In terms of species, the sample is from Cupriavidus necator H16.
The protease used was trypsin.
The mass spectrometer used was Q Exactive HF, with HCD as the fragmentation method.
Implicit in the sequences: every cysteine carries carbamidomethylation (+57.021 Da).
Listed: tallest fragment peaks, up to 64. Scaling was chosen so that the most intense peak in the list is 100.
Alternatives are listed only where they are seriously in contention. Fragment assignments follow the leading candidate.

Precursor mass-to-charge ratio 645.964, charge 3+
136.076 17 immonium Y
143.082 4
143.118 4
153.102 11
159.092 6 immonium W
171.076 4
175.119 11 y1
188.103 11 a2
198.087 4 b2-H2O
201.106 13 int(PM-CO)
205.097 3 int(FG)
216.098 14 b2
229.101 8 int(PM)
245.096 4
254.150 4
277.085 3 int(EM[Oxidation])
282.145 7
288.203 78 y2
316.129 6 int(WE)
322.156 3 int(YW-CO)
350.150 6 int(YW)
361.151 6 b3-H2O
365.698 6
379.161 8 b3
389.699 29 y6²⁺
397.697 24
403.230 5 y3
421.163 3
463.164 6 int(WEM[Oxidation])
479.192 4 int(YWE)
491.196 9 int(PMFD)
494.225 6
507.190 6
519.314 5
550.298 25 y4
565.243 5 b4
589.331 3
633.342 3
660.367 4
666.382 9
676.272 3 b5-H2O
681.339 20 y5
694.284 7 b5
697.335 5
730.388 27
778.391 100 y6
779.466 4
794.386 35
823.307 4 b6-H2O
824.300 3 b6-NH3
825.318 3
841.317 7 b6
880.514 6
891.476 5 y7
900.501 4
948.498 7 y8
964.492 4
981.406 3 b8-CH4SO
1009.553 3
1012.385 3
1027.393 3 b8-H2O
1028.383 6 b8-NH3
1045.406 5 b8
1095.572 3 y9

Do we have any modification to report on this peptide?
Yes, the peptide has oxidation on M6.

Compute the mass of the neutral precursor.
By the relation M = (m/z − 1.00728) × 3, M is 1934.870 Da.

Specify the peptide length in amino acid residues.
Number of residues: 15.

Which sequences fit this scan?
NTYWEM[Oxidation]FGLPMFDLR
Match probability: 99%
Runners-up: nothing close

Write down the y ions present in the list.
y1, y2, y3, y4, y5, y6, y7, y8 and y9.

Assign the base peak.
What appears at m/z 778.391 is y6, namely the last 6 residues (PMFDLR), charge 1+.

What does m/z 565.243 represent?
The signal at m/z 565.243 corresponds to b4, namely the first 4 residues (NTYW), charge 1+.